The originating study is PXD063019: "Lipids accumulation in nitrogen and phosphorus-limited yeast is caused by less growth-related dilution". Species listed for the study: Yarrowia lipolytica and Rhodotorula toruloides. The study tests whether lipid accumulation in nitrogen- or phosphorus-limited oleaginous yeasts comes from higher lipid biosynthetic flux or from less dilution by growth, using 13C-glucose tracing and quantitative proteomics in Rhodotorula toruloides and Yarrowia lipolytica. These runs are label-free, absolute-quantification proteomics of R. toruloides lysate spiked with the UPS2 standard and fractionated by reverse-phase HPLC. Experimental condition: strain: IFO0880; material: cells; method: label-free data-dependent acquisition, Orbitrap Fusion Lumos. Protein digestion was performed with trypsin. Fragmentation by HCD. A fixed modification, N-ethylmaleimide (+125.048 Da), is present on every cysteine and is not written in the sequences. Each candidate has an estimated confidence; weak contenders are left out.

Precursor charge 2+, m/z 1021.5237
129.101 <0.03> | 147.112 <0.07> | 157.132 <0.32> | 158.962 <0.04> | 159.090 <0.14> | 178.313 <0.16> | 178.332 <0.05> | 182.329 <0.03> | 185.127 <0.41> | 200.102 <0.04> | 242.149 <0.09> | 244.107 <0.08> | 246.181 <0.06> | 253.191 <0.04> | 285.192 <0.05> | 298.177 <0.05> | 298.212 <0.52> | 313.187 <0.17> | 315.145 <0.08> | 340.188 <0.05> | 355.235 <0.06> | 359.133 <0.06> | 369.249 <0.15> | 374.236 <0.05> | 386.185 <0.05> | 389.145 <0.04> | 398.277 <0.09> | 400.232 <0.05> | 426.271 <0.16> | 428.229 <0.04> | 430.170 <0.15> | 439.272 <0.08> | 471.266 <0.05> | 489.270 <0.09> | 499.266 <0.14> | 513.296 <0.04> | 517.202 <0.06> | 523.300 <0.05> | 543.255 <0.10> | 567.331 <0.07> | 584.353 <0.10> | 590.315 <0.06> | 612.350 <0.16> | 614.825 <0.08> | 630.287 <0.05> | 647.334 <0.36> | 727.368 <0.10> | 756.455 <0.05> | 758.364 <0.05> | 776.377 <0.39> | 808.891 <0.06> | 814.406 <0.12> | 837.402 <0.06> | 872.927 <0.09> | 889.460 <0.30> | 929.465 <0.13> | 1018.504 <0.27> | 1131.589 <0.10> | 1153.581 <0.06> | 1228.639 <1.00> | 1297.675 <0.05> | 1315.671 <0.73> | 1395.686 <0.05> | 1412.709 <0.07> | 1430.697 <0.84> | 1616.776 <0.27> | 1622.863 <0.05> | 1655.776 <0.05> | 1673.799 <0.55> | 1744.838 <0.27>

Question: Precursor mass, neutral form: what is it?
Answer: A neutral mass of 2041.033 Da follows from (m/z − 1.00728) × 2.

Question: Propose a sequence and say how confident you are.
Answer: AILAGWDSPIEIEGTDQVK
Assignment confidence: very strong, 99%

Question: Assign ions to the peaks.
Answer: y1 147.112 | y2 246.181 | y3 374.236 | y4 489.270 | y5 590.315 | y6 647.334 | y7 776.377 | y8 889.460 | y9 1018.504 | y10 1131.589 | y11 1228.639 | y11++ 614.825 | y12 1315.671 | y13 1430.697 | y14 1616.776 | y14++ 808.891 | y15 1673.799 | y15++ 837.402 | y16 1744.838 | y16++ 872.927 | y17++ 929.465 | b2 185.127 | b3 298.212 | b4 369.249 | b5 426.271 | b6 612.350 | b7 727.368 | b8 814.406 | b11 1153.581 | y1-H2O 129.101 | y7-H2O 758.364 | y15-H2O 1655.776 | a2 157.132 | a5 398.277 | a6 584.353 | LAG internal 242.149 | GW internal 244.107 | SPI internal 298.177 | AGW internal 315.145 | PIE internal 340.188 | ILAG internal 355.235 | GWD internal 359.133 | WDS internal 389.145 | LAGW internal 428.229 | AGWD internal 430.170 | imm W 159.090